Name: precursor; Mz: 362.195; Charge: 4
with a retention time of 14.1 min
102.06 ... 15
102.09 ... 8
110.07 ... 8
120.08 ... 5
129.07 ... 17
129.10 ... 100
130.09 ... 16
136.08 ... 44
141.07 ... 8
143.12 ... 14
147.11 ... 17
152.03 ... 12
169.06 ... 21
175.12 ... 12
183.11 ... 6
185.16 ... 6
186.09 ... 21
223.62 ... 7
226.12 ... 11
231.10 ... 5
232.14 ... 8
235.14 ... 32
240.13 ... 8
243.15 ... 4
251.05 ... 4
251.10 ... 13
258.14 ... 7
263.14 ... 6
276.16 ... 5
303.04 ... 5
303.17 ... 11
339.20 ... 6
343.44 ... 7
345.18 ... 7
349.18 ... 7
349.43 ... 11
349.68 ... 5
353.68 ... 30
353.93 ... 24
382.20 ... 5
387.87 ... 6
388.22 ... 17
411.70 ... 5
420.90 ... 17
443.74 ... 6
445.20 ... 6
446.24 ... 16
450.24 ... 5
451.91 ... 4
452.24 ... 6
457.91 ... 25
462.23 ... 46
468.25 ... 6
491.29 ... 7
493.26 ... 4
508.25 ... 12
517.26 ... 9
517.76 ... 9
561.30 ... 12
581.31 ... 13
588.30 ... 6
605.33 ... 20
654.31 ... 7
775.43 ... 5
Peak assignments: 147.11 (y1+) | 276.16 (y2+) | 491.29 (y4+) | 605.33 (y5+) | 303.17 (y5++) | 775.43 (y7+) | 388.22 (y7++) | 517.26 (y9++) | 345.18 (y9+++) | 581.31 (y10++) | 387.87 (y10+++) | 420.90 (y11+++) | 186.09 (b2+) | 129.10 (y1-H2O+) | 130.09 (y1-NH3+) | 258.14 (y2-H2O+) | 588.30 (y5-NH3+) | 443.74 (y8-H2O++) | 508.25 (y9-H2O++) | 169.06 (b2-NH3+) | 263.14 (b5-NH3++) | 654.31 (b6-NH3+) | 102.06 (imm E) | 517.76 (y9++ iso1)
Proposed peptides:
- GQVKEEGINKSEK	very high, 99%
Modified residues: none | Elemental formula: C60H104N18O23 | Share of listed intensity explained: 43% | Protein match: Poly [ADP-ribose] polymerase 1 (PARP1, P09874) | Species: Homo sapiens | Precursor neutral mass: 1444.751 Da

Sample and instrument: The biological material was derived from Homo sapiens. Recorded for this sample: strain: HEK293T; medium: DMEM with 10% fetal calf serum and 2 mM glutamine; method: Q Exactive, HCD, label-free. The digesting enzyme was trypsin. The peptide ions were fragmented by HCD.